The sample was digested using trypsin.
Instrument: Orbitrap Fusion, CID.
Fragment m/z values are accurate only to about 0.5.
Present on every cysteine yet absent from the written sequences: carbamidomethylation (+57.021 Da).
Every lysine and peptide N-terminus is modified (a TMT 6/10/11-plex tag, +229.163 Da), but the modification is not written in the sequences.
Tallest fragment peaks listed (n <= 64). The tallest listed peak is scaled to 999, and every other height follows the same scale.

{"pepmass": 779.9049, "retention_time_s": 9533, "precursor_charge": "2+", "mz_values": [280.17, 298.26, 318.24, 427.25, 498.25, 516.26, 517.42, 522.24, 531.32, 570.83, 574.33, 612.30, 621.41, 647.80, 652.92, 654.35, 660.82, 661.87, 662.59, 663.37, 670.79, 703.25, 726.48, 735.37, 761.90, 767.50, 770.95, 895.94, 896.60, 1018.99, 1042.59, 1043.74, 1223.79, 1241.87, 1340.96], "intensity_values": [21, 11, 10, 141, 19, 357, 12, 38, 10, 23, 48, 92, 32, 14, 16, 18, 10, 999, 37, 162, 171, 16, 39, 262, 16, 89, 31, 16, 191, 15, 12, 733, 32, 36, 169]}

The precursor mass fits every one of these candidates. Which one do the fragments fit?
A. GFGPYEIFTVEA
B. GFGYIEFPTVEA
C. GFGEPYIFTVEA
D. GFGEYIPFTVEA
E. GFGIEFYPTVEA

The answer is GFGYIEFPTVEA, option B. Ion matches (b and y): 3 for A, 9 for B, 3 for C, 5 for D and 5 for E.

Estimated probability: 99%
Labelled peaks: {"1043.74": "b7", "516.26": "y5", "896.60": "b6", "1340.96": "b10", "663.37": "y6", "767.50": "b5", "1241.87": "b9", "1223.79": "b9-H2O", "770.95": "prec-H2O++", "517.42": "y5 iso1", "318.24": "y3"}